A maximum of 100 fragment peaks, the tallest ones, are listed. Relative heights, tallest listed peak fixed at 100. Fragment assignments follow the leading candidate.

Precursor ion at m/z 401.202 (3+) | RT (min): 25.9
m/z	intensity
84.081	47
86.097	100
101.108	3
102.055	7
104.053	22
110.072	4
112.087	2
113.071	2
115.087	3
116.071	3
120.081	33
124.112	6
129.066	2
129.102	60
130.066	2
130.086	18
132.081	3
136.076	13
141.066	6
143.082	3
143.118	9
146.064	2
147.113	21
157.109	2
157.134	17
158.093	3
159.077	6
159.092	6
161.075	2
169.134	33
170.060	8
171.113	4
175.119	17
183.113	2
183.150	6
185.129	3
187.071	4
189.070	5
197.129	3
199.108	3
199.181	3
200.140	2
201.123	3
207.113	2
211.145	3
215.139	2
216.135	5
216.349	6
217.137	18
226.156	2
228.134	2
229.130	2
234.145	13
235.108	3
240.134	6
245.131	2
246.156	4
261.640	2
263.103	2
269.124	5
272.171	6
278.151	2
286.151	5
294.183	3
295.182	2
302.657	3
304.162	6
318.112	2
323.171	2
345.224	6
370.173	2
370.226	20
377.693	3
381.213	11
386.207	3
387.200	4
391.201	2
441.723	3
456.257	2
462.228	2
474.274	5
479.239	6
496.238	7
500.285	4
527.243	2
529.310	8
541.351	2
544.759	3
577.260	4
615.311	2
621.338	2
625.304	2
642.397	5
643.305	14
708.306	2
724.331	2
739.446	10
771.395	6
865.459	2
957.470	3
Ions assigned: y1 +K = 147.113 | y2 +S = 234.145 | y3 +F = 381.213 | y4 +D = 496.238 | y5 +F = 643.305 | y6 +K = 771.395 | y6^2 = 386.207 | y8 +GE = 957.470 | y8^2 = 479.239 | y9^2 +M = 544.759 | b2 +IM = 245.131 | y1-H2O = 129.102 | y1-NH3 = 130.086 | y2-H2O = 216.135 | y5-H2O = 625.304 | y6-NH3^2 = 377.693 | y7-H2O^2 = 441.723 | a2 = 217.137 | internal MGE = 318.112 | internal KFD = 391.201 | imm K-NH3 = 84.081 | imm L/I = 86.097 | imm K = 101.108 | imm E = 102.055 | imm M = 104.053 | imm F = 120.081
Best candidate: IMGEKFDFSK [99%]
Formula: C55H84N12O16S
Calculated mass: 1200.5849 Da
Matched intensity: 54%
Bonds covered: 8 of 9
Source protein: Rab GDP dissociation inhibitor (EmuJ_000767200, A0A068YD19)
Location: 429-438
Organism: Echinococcus multilocularis
Measured neutral mass: 1200.584 Da
Order not shown by the fragments: G3-E4

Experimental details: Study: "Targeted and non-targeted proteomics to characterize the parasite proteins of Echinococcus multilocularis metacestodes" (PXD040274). The specimen is from Echinococcus multilocularis. Sample conditions: material: metacestode vesicle tissue; method: nanoLC C18, Q Exactive, data-dependent label-free. Enzyme used for proteolysis: trypsin. Spectra were acquired by HCD fragmentation.